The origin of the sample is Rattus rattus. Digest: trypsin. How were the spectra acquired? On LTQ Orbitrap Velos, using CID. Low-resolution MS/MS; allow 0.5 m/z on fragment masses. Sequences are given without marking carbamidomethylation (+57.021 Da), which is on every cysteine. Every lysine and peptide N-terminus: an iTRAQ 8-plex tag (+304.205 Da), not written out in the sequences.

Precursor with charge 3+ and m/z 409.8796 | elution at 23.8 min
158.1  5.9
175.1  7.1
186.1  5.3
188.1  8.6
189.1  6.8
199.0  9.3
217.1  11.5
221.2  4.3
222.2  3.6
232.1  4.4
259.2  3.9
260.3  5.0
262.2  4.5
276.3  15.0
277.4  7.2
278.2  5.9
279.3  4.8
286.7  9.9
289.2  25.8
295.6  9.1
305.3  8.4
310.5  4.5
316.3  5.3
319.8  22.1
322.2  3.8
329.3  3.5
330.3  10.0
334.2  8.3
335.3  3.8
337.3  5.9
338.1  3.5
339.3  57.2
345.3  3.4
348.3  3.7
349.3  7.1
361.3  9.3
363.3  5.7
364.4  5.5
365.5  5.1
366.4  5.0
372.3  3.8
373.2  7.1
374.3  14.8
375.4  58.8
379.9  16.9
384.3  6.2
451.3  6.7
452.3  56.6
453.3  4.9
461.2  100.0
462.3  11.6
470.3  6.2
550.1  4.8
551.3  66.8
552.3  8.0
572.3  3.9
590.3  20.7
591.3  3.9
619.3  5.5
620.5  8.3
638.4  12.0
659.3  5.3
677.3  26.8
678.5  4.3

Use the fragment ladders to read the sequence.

At charge 3+, a precursor m/z of 409.8796 gives a neutral mass of 1226.617 Da.

Starting from water plus a proton (19.018), the y series reads from the C-terminus:
y1 175.1: +156.1 = R
y2 232.1: +57.0 = G
y3 289.2: +57.1 = G
y5 461.2: +172.0 = a gap (could be A + T, or D + G, in either order)
y6 590.3: +129.1 = E
y7 677.3: +87.0 = S
What remains between the final y ion and the whole peptide (MH+)? 550.3 = a gap (could be D + M, or F + V, or M(+15.99) + V, after taking off the terminal +304.21, in either order)

With a proton (1.007) as the starting point, the b ladder from the N-terminus reads:
b1 452.3: +451.3 = F with the terminal +304.21
b2 551.3: +99.0 = V
b3 638.4: +87.1 = S

Sequence with mass gaps: FVSE[gap 172.0]GGR.

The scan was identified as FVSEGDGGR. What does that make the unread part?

172.0: GD, 172.048 by calculation
Its calculated mass is 1226.620 Da, and the precursor gives 1226.617.

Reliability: almost certain
Explained peaks:
461.2,y5+
551.3,b2+
375.4,b4-H2O++
339.3,y7++
452.3,b1+
677.3,y7+
289.2,y3+
590.3,y6+
379.9,y8-H2O++
638.4,b3+
462.3,y5+ 13C
330.3,y7-H2O++
286.7,y6-H2O++
295.6,y6++
620.5,b3-H2O+
552.3,b2+ 13C
175.1,y1+
158.1,y1-NH3+
453.3,b1+ 13C
232.1,y2+
678.5,y7+ 13C
591.3,y6+ 13C